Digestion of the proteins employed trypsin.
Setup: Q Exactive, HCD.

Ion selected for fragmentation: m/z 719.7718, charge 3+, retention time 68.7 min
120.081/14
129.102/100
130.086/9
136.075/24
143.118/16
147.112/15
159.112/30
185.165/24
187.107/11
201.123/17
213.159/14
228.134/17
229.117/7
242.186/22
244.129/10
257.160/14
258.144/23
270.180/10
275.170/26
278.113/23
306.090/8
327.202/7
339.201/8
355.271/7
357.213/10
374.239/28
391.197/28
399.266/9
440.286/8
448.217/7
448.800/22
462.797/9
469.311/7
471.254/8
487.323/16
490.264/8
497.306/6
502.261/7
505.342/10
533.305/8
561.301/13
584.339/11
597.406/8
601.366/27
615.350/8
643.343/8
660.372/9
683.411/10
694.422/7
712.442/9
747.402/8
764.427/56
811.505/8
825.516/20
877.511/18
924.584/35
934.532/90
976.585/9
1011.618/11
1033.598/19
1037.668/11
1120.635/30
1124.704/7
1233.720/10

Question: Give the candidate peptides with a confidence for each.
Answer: LKLNKDIVISVGIYNLVQK (high, 99%)

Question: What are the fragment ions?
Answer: {"y1-H2O": 129.102, "y1-NH3": 130.086, "Imm-Y": 136.075, "y1": 147.112, "internal SV-CO": 159.112, "internal IV-CO": 185.165, "internal SV": 187.107, "internal IS": 201.123, "internal IV": 213.159, "internal LN": 228.134, "internal DI": 229.117, "b2": 242.186, "internal KD": 244.129, "y2-H2O": 257.160, "y2-NH3": 258.144, "internal VGI": 270.180, "y2": 275.170, "internal YN": 278.113, "internal NLV": 327.202, "b3": 355.271, "y3-NH3": 357.213, "y3": 374.239, "internal IYN": 391.197, "internal GIYN": 448.217, "b8++": 462.797, "b4": 469.311, "internal LNKD": 471.254, "y4": 487.323, "internal YNLV": 490.264, "y5-NH3": 584.339, "b5": 597.406, "y5": 601.366, "b6-H2O": 694.422, "y6-NH3": 747.402, "y6": 764.427, "b7": 825.516, "y7": 877.511, "b8": 924.584, "y8": 934.532, "y9": 1033.598, "b9": 1037.668, "y10": 1120.635, "b10": 1124.704, "y11": 1233.720}